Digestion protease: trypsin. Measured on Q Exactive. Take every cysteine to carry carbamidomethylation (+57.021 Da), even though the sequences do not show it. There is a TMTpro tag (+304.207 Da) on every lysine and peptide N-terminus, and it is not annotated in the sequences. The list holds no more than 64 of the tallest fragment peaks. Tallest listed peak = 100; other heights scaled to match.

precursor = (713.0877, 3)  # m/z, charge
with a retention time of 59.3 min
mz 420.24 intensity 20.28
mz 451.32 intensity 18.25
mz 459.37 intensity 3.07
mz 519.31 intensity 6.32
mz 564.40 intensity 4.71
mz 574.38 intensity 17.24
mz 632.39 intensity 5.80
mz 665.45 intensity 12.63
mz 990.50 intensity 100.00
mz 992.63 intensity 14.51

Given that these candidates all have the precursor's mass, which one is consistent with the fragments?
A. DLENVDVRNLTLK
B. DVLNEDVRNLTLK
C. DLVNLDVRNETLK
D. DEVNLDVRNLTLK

Answer: B
Tally of matched b and y ions: 6 for A, 8 for B, 5 for C and 6 for D.

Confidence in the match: almost certain, 99%
Assignments:
b6: 990.50
b1: 420.24
y1: 451.32
y7^2: 574.38
y3: 665.45
b2: 519.31
b3: 632.39
y2: 564.40